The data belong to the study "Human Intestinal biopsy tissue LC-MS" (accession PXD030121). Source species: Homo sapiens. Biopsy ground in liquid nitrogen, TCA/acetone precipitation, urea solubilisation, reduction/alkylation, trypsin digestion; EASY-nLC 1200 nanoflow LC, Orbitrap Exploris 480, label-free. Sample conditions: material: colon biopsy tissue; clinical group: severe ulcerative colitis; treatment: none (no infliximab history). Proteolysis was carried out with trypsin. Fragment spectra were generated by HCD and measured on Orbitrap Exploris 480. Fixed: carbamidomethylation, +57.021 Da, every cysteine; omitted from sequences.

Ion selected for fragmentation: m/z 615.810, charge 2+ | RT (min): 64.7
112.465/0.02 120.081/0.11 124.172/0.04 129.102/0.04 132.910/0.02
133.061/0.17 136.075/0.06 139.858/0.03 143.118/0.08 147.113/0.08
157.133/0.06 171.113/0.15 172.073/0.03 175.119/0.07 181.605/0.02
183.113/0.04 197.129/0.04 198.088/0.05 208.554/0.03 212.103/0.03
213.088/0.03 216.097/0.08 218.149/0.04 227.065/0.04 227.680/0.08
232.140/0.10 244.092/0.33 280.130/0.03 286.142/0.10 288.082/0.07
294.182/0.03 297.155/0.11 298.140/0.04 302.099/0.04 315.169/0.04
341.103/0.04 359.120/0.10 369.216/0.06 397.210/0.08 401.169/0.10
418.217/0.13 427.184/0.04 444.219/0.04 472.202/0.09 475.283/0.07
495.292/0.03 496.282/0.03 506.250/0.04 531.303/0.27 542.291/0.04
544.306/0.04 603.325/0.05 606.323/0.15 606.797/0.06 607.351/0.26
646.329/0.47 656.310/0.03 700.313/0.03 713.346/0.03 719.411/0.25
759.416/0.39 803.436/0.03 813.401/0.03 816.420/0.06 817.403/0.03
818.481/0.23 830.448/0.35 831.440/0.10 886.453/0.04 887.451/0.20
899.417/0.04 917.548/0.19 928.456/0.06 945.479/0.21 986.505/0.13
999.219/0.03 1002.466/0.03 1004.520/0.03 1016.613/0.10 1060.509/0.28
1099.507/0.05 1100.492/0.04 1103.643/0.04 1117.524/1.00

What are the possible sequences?
GIDDAEWVVAR
Assignment confidence: very likely, 90%
Other possibilities: GIDDAEVWVAR, long shot, 10%

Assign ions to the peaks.
175.119: y1, 759.416: y6, 830.448: y7, 945.479: y8, 1060.509: y9, 171.113: b2, 286.142: b3, 401.169: b4, 472.202: b5, 928.456: y8-NH3, 143.118: a2, 606.797: parent-H2O^2, 302.099: int DDA